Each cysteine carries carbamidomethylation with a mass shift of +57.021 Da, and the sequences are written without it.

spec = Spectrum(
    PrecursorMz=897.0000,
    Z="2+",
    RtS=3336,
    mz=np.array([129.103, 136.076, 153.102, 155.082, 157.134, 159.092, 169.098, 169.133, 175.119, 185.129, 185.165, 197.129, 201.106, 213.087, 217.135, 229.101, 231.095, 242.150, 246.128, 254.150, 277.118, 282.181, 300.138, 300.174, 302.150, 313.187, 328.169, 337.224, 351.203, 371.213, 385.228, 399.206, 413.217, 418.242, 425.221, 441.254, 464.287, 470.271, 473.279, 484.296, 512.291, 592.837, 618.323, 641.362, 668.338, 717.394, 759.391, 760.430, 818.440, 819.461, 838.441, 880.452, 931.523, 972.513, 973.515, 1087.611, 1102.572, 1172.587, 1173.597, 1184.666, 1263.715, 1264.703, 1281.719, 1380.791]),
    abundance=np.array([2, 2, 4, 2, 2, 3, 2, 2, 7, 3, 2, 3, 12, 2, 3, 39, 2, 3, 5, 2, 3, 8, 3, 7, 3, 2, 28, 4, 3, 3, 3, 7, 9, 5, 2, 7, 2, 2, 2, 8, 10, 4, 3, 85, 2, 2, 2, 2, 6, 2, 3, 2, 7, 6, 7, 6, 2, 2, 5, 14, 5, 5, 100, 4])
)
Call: LAPMVPPGVITVAESGVR (confidence 99%)
Elemental formula: C80H137N21O23S
Monoisotopic mass: 1791.9917 Da
Error: -3.5 ppm
Matched intensity: 78%
Bond coverage: 12 of 17
Protein match: Indole-3-glycerol phosphate synthase (trpC, Q0RFX9)
Location: 203-220
Order not fixed by the main ion series: L1-A2, G8-V9, A13-E14, S15-V17
Peak labels: y1 = 175.12; y4 = 418.24; y6 = 618.32; y7 = 717.39; y8 = 818.44; y9 = 931.52; y11 = 1087.61; y12 = 1184.67; y12++ = 592.84; y13 = 1281.72; y13++ = 641.36; y14 = 1380.79; b2 = 185.13; b3 = 282.18; b5 = 512.29; y13-H2O = 1263.72; y13-NH3 = 1264.70; a2 = 157.13; a5 = 484.30; int. PG = 155.08; int. AP = 169.10; int. VP-CO = 169.13; int. VP = 197.13; int. PM-CO = 201.11; int. PM = 229.10; int. PGV = 254.15; int. APM = 300.14; int. PMV = 328.17; int. VPPG = 351.20; int. APMV = 399.21; int. PMVP = 425.22; int. PPGVI = 464.29

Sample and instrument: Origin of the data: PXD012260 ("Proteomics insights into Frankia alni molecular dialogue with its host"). Sample organism: Frankia alni ACN14a. Experimental condition: strain: ACN14a. The protein sample was treated with trypsin for digestion. The data come from Q Exactive.